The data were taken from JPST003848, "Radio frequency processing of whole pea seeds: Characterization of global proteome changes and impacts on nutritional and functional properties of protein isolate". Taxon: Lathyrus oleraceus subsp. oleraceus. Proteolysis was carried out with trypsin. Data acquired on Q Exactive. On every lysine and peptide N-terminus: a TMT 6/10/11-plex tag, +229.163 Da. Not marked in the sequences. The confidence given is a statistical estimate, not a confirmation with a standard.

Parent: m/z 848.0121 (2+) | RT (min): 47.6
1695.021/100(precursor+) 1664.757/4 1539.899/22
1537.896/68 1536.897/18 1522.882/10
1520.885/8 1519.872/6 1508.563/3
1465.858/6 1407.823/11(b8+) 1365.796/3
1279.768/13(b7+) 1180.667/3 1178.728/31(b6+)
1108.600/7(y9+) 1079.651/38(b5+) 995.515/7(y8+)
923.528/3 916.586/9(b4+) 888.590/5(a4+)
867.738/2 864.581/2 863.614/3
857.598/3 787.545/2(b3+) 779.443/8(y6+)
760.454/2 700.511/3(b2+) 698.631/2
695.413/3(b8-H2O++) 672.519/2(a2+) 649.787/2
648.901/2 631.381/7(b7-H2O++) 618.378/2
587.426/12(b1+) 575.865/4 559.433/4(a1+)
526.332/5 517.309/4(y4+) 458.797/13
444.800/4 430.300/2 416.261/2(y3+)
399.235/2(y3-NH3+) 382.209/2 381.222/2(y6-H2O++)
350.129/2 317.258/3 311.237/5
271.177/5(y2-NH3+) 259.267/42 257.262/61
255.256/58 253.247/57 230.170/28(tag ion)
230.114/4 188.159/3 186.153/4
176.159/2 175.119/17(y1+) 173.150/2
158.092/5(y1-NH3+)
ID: KISEYVTQLR
Confidence: 0.99
Lower-ranked matches: none close
Calculated monoisotopic mass: 1694.0133 Da | Precursor error: -2.1 ppm | Matched intensity: 42% | Backbone bonds with an ion: 9 of 9 | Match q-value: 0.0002 | Protein match: Ferritin (KIW84_076769, A0A9D4W0Q4) | Organism: Pisum sativum | Residues the ladder does not order: none